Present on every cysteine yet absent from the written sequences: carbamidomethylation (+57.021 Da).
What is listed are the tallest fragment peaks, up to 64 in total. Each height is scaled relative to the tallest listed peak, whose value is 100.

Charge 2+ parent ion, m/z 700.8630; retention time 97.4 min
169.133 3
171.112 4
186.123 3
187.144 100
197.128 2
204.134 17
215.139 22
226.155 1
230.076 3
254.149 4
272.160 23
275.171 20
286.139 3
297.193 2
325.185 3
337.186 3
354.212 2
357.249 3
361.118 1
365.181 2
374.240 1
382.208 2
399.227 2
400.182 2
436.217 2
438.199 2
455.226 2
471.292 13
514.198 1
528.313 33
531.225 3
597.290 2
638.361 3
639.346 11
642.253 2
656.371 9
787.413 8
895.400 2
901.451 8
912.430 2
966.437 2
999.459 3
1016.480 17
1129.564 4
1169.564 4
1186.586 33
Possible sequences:
#1 TIGLDNMQGPVAGK | 0.99
Chemical formula: C59H101N17O20S | Matched intensity: 91% | Backbone bonds with an ion: 11 of 13 | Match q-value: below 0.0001 | Species: Pseudomonas aeruginosa | Precursor neutral mass: 1399.711 Da
Fragment matches:
171.11 → int IG
186.12 → y2-H2O
187.14 → a2
197.13 → b2-H2O
204.13 → y2
215.14 → b2
230.08 → int DN
254.15 → b3-H2O
272.16 → b3
275.17 → y3
286.14 → int GLD
325.19 → int GPVA
361.12 → int DNM
374.24 → y4
382.21 → int QGPV
400.18 → int GLDN
471.29 → y5
528.31 → y6
597.29 → b6-NH3
639.35 → y7-NH3
656.37 → y7
787.41 → y8
901.45 → y9
912.43 → b9-H2O
999.46 → y10-NH3
1016.48 → y10
1129.56 → y11
1169.56 → y12-NH3
1186.59 → y12

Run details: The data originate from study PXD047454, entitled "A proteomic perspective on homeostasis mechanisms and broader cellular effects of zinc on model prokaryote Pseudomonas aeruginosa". The sample under study is from Pseudomonas aeruginosa PAO1. Recorded for this sample: material: cells; medium: M9 minimal medium; time: 16 h (mid-log phase). Enzyme: trypsin. Spectrometer: Q Exactive.